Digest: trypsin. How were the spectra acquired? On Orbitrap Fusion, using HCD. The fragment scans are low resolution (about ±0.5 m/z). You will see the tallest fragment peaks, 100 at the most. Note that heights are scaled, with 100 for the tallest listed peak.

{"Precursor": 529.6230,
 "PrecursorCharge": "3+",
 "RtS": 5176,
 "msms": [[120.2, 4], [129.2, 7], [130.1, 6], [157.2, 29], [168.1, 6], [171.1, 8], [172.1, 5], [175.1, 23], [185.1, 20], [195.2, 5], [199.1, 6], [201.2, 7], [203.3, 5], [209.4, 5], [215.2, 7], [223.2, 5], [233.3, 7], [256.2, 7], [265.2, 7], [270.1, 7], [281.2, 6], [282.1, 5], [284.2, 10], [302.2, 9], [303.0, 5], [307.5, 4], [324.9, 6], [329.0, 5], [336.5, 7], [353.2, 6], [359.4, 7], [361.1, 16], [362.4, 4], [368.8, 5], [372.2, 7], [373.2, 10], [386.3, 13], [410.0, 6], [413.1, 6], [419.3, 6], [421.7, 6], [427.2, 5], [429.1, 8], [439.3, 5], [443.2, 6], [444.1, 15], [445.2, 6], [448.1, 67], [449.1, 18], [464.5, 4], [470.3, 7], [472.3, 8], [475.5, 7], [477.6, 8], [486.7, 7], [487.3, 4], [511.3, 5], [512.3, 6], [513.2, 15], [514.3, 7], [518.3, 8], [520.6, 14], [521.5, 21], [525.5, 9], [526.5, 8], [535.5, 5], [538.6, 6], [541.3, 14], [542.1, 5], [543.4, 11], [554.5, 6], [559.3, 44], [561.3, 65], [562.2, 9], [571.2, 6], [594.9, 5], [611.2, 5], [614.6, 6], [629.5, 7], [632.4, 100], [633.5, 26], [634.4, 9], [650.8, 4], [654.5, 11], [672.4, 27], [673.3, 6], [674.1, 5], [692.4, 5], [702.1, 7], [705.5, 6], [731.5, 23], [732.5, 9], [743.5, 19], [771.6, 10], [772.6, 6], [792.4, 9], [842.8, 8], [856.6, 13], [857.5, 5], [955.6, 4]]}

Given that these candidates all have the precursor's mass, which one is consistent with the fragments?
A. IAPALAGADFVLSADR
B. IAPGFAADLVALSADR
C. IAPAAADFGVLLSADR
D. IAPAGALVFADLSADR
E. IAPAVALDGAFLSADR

Option B.

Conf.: 99%
Ions assigned: [(175.1, "y1 +R"), (361.1, "y3 +AD"), (448.1, "y4 +S"), (561.3, "y5 +L"), (632.4, "y6 +A"), (731.5, "y7 +V"), (185.1, "b2 +IA"), (743.5, "b8"), (856.6, "b9 +L"), (429.1, "b9 2+"), (955.6, "b10 +V"), (157.2, "a2 or y1-H2O"), (120.2, "Imm-F"), (449.1, "y4 isotope"), (562.2, "y5 isotope"), (633.5, "y6 isotope"), (732.5, "y7 isotope"), (857.5, "b9 isotope")]